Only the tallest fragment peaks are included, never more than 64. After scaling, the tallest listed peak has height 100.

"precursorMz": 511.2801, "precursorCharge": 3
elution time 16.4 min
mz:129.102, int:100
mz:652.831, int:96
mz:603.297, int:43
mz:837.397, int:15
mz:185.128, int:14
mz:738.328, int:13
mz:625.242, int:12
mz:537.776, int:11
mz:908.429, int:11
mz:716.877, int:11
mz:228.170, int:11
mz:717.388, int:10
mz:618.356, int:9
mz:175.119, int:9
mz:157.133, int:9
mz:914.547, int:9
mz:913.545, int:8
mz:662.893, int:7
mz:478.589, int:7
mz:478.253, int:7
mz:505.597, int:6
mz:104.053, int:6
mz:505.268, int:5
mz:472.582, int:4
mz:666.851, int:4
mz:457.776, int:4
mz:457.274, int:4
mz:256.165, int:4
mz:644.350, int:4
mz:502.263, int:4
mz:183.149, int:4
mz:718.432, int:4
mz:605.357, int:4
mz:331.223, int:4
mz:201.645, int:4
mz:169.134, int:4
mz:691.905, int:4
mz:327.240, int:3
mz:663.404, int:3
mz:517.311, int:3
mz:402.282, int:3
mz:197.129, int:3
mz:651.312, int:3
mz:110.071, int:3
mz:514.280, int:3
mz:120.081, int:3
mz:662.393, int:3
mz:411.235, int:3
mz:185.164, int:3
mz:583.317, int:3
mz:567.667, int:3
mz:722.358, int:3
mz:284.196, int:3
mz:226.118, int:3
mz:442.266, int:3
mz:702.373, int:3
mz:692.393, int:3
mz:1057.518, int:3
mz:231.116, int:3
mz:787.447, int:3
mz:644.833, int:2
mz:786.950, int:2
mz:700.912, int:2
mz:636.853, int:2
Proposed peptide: VKVMANMNIAERR
Certainty: 0.99
Modifications: none
Error: +4.0 ppm
Explained intensity: 39%
Bond coverage: 7 of 12
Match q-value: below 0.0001
Protein: Type II secretion system protein E (Amuc_1585, B2ULL8)
Taxon: Akkermansia muciniphila
Observed mass: 1530.818 Da
Order not shown by the fragments: N6-E11
Ion assignments:
175.119 → y1
331.223 → y2
502.263 → y8(2+)
537.776 → y9(2+)
603.297 → y10(2+)
652.831 → y11(2+)
716.877 → y12(2+)
478.253 → y12(3+)
228.170 → b2
327.240 → b3
1057.518 → y9-NH3
505.597 → precursor-NH3(3+)
104.053 → M immonium
478.589 → y12(3+) 13C
Likely interfering peptide: VKIKFTPQGKPVVTDVKR/4 at m/z 510.81, with y3 402.282, y4 517.311, y5 618.356, y8 913.545

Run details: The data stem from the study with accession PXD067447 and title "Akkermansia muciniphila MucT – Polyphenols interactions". Sampled organism(s): Akkermansia muciniphila ATCC BAA-835. The sample: strain: MucT (ATCC BAA-835); material: cells; medium: basal medium; treatment: vehicle control; time: 21 h. The digesting enzyme was trypsin. These are HCD spectra acquired on Orbitrap Exploris 480.